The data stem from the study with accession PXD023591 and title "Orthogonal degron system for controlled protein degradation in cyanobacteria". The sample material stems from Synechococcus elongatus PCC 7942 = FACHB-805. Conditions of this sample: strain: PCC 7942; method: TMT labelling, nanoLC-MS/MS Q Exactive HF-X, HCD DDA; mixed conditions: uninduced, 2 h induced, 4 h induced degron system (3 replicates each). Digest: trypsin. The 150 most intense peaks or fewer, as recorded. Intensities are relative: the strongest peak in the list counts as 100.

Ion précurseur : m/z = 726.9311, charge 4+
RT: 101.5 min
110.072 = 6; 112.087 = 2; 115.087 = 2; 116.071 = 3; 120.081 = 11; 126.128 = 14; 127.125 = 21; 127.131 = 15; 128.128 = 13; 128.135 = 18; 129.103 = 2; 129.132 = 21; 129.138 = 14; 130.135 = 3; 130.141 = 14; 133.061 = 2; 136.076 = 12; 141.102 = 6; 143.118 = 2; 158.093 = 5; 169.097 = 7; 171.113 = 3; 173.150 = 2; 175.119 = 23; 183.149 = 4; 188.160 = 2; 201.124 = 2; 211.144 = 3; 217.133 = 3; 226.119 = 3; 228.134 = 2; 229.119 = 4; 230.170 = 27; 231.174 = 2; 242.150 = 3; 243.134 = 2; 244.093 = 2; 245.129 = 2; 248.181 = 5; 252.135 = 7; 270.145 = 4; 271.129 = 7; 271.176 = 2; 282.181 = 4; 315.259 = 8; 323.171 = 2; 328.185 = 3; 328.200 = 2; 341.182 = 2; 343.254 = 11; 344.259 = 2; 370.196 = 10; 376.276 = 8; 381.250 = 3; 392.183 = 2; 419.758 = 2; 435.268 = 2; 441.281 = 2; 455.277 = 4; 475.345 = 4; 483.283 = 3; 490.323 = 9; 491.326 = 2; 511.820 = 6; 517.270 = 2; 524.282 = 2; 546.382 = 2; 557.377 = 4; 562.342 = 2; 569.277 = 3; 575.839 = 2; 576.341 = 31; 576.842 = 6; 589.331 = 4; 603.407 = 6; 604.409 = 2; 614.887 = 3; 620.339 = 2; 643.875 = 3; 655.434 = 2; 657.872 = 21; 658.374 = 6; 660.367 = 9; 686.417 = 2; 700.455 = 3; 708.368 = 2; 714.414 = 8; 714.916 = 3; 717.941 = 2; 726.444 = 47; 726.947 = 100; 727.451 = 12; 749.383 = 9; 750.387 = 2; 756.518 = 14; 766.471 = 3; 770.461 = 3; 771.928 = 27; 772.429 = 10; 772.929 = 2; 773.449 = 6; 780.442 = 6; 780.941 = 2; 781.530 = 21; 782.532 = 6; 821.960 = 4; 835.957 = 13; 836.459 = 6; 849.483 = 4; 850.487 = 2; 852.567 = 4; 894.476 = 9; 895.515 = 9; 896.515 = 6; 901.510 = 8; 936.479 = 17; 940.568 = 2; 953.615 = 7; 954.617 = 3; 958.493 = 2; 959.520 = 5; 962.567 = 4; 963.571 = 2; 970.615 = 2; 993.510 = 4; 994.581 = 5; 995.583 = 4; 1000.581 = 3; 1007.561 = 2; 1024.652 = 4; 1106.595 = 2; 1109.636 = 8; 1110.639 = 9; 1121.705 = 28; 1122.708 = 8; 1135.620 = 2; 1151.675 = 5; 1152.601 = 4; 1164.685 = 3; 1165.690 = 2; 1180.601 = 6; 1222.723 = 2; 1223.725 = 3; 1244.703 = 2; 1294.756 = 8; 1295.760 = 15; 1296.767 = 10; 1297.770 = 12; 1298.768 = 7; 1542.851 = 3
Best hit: (+229.16)-RNPLQALEYLDQLPATAPALVILR
How sure: firm
Modified residues: a TMT 6/10/11-plex tag on the N-terminus; Calculated monoisotopic mass: 2903.6800 Da; Precursor mass error: +5.3 ppm; Explained intensity: 44%; Cleavages seen: 14 of 23; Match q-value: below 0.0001; Taxon: Synechococcus elongatus; Observed mass: 2903.695 Da
Identified fragments: 576.341 -> b8^2; 1121.705 -> y11; 771.928 -> b11^2; 230.170 -> cleaved tag; 175.119 -> y1; 781.530 -> y7; 129.132 -> reporter ion; 127.125 -> reporter ion; 657.872 -> b9^2; 128.135 -> reporter ion; 127.131 -> reporter ion; 129.138 -> reporter ion; 130.141 -> reporter ion; 126.128 -> reporter ion; 835.957 -> b12^2; 128.128 -> reporter ion; 136.076 -> Imm-Y; 772.429 -> b11^2 M+1; 714.414 -> b10^2; 1122.708 -> y11 M+1; 953.615 -> y9; 252.135 -> internal PAT-H2O; 658.374 -> b9^2 M+1; 576.842 -> b8^2 M+1; 782.532 -> y7 M+1; 836.459 -> b12^2 M+1; 511.820 -> b7^2; 1151.675 -> b8; 158.093 -> y1-NH3; 1024.652 -> y10; 852.567 -> y8; 455.277 -> b6^2; 282.181 -> internal LPA; 270.145 -> internal PAT; 381.250 -> internal PALV; 130.135 -> reporter ion; 1542.851 -> b11; 242.150 -> b2-NH3^2; 483.283 -> b2-NH3; 714.916 -> b10^2 M+1; 954.617 -> y9 M+1; 419.758 -> b5^2; 231.174 -> cleaved tag M+1; 341.182 -> internal PATA; 112.087 -> Imm-R-NH3; 271.176 -> y2-NH3; 772.929 -> b11^2 M+2; 392.183 -> internal YLD
Probably co-isolated: (+229.16)-LFIYEVIGLR/2 at m/z 726.45, with 490.323 -> b2; 557.377 -> y5; 603.407 -> b3; 686.417 -> y6; 766.471 -> b4; 849.483 -> y7; 895.515 -> b5; 962.567 -> y8; 994.581 -> b6; 1109.636 -> y9; 1164.685 -> b8